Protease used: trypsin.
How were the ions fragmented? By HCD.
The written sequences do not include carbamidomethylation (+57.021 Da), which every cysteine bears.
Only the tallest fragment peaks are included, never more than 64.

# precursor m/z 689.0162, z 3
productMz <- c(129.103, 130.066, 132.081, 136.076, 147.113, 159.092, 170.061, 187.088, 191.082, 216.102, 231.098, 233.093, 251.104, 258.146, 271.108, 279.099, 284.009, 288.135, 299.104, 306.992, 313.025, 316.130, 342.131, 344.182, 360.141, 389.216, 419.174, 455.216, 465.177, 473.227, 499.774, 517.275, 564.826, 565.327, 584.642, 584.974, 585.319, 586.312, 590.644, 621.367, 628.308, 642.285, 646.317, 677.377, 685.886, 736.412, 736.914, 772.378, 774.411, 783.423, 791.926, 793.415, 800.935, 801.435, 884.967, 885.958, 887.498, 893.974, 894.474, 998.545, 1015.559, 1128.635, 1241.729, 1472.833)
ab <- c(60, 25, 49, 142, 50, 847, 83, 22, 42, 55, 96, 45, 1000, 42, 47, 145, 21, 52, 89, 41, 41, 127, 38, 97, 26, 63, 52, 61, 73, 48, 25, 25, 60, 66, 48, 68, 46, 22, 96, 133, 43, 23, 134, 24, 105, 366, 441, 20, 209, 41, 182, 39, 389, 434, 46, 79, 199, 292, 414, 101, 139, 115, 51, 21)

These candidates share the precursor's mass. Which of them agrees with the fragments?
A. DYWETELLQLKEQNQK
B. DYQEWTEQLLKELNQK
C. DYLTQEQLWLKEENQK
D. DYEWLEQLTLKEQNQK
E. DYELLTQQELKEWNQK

Answer: A

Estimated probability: 99%
Identified fragments: 147.113 (y1), 389.216 (y3), 517.275 (y4), 646.317 (y5), 774.411 (y6), 887.498 (y7), 1015.559 (y8), 1128.635 (y9), 564.826 (y9 2+), 1241.729 (y10), 621.367 (y10 2+), 685.886 (y11 2+), 736.412 (y12 2+), 800.935 (y13 2+), 893.974 (y14 2+), 279.099 (b2), 465.177 (b3), 129.103 (y1-H2O), 258.146 (y2-NH3), 628.308 (y5-H2O), 499.774 (y8-NH3 2+), 677.377 (y11-NH3 2+), 791.926 (y13-H2O 2+), 884.967 (y14-H2O 2+), 251.104 (a2), 231.098 (int. ET), 288.135 (int. WE-CO), 316.130 (int. WE), 342.131 (int. ETE-H2O), 344.182 (int. TEL), 360.141 (int. ETE), 473.227 (int. ETEL), 136.076 (imm Y), 159.092 (imm W), 565.327 (y9 2+ isotope), 736.914 (y12 2+ isotope), 801.435 (y13 2+ isotope), 894.474 (y14 2+ isotope)